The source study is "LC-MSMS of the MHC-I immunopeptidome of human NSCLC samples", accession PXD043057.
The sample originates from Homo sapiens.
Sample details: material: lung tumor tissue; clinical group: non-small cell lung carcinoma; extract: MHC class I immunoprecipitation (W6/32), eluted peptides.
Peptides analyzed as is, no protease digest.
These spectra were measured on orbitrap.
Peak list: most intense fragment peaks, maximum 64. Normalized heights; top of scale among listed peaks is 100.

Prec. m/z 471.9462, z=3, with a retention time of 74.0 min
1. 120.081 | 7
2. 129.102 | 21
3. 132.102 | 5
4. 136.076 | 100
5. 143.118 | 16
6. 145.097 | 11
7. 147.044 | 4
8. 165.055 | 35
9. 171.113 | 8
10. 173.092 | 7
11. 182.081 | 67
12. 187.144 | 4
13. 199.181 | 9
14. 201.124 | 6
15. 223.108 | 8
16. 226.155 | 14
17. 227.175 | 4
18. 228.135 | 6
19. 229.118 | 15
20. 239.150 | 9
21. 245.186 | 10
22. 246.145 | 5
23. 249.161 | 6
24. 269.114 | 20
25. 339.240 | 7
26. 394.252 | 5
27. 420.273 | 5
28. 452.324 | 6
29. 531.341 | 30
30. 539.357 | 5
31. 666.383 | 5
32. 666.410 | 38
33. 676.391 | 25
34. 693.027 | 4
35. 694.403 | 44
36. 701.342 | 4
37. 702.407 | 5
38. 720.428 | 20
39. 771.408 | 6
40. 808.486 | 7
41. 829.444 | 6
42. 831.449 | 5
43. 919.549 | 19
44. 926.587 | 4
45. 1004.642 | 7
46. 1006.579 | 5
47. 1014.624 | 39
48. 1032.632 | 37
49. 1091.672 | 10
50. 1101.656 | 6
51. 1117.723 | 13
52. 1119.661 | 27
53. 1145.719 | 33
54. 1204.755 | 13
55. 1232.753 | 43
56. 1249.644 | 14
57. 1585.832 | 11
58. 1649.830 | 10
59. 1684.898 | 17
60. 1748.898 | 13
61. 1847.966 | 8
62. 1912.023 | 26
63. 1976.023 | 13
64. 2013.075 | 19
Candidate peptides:
* VRFKYPKLISY, 0.99
Calculated mass: 1412.8180 Da; Intensity explained: 61%; Backbone bonds with an ion: 6 of 10; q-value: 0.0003; Source protein: Epoxide hydrolase 1 (EPHX1, P07099); Position in protein: 413-423; Species: Homo sapiens; Observed mass: 1412.817 Da
Peak assignments: b2-NH3(2+) = 120.081, immonium Y = 136.076, y1 = 182.081, int. LI-CO = 199.181, int. IS = 201.124, int. PK = 226.155, int. LI = 227.175, b2-NH3 = 239.150, y2 = 269.114, int. PKL = 339.240, int. PKLI = 452.324, b4 = 531.341, int. PKLIS = 539.357, a5 = 666.410, b5-H2O = 676.391, b5 = 694.403, y6 = 720.428, b7 = 919.549, a8 = 1004.642, b8-H2O = 1014.624, b8 = 1032.632, a9 = 1117.723, b9 = 1145.719, a10 = 1204.755, b10 = 1232.753